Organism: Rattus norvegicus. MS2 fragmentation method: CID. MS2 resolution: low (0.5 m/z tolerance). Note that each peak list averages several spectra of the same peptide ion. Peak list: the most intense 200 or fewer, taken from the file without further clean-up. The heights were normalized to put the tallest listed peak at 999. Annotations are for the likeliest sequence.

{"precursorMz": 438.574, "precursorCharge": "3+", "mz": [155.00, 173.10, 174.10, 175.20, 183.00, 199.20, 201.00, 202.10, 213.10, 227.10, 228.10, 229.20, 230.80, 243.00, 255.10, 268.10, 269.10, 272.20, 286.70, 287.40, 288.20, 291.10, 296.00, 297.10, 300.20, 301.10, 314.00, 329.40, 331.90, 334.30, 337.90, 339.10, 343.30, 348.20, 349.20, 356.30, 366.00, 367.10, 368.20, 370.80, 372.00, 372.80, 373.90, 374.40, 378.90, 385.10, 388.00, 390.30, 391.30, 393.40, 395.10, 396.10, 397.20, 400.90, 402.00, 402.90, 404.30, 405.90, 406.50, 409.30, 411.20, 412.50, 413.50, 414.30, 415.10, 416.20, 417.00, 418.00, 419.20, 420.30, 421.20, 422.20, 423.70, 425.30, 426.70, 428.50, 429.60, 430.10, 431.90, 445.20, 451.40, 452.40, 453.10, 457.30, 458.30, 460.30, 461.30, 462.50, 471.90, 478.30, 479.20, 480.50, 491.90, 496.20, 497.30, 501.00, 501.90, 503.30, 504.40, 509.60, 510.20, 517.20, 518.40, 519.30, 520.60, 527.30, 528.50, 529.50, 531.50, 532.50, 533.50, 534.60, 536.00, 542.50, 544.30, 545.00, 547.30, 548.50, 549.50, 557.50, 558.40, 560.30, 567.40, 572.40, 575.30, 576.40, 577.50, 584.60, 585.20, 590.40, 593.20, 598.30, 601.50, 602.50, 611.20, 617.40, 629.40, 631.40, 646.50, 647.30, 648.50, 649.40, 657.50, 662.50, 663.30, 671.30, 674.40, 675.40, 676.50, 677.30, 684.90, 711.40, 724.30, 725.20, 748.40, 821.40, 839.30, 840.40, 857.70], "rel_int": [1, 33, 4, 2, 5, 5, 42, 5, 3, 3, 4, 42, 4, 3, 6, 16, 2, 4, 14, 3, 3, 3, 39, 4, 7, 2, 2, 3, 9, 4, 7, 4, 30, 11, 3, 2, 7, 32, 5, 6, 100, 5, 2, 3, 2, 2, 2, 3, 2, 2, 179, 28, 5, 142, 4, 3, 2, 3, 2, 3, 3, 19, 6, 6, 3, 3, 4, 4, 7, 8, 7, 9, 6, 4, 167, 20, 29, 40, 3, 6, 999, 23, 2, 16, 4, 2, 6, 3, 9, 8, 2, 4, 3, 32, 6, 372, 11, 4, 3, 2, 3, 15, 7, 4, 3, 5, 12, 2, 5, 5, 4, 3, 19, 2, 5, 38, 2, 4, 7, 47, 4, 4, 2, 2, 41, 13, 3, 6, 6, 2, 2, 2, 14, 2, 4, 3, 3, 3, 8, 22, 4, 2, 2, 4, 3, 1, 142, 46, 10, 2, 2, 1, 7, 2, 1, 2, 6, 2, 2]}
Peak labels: y7++ = 400.90, y8++ = 451.40, y9++ = 501.00, y10++ = 557.50, b2 = 201.00, b4-H2O = 395.10, b5-H2O = 496.20, b11-H2O++ = 575.30, a2 = 173.10, b7++ or y10+++ = 372.00, b4-H2O iso1 = 396.10, b5-H2O iso1 = 497.30
Proposed peptide: EAIVTDLDPGRK
How sure: 99%
Theoretical neutral mass: 1312.6987 Da
Backbone bonds with an ion: 4 of 11
Order taken from the database: E1-A2, D6-K12